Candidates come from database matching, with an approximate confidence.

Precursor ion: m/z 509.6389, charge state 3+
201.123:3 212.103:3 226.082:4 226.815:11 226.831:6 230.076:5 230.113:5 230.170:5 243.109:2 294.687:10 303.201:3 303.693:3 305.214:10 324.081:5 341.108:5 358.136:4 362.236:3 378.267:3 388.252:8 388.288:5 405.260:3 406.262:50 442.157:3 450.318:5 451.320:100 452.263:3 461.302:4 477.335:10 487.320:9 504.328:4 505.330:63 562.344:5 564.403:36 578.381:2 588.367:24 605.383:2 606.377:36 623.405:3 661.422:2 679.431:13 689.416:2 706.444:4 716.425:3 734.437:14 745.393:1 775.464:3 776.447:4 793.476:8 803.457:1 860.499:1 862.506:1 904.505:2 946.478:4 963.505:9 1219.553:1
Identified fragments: 451.320 = y1 +K(tmtpro), 564.403 = y2 +L, 679.431 = y3 +D, 793.476 = y4 +N, 406.262 = b1 +(tmtpro)-T, 505.330 = b2 +V, 606.377 = b3 +T, 734.437 = b4 +Q, 963.505 = b6 +ND, 661.422 = y3-H2O, 775.464 = y4-H2O, 776.447 = y4-NH3, 904.505 = y5-NH3, 452.263 = y5-H2O++, 487.320 = b2-H2O, 588.367 = b3-H2O, 716.425 = b4-H2O, 946.478 = b6-NH3, 378.267 = a1, 477.335 = a2, 578.381 = a3, 706.444 = a4, 201.123 = int VT, 212.103 = int TQ-H2O, 230.076 = int ND, 230.113 = int TQ, 243.109 = int QN, 358.136 = int QND, 305.214 = cleaved tag
Putative IDs:
1. (tmtpro)-TVTQNDLK(tmtpro) [0.99]
PTMs: a TMTpro tag on the N-terminus and a TMTpro tag on K8; Elemental formula: C54[13C]14H117N13[15N]4O21; Protein match: Alkyl hydroperoxide reductase C (ahpC, Q6MK92); Organism: Bdellovibrio bacteriovorus; Neutral mass: 1525.895 Da; Residues whose order the peaks leave open: none

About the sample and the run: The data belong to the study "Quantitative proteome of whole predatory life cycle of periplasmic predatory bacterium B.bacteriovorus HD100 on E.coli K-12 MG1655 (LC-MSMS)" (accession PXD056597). Sample from Bdellovibrio bacteriovorus HD100. Experimental condition: strain: HD100 and K-12 MG1655; material: cell pellet; genotype: wild type; medium: Ca/HEPES buffer. The proteins had been digested by trypsin. The instrument used was Orbitrap Fusion Lumos.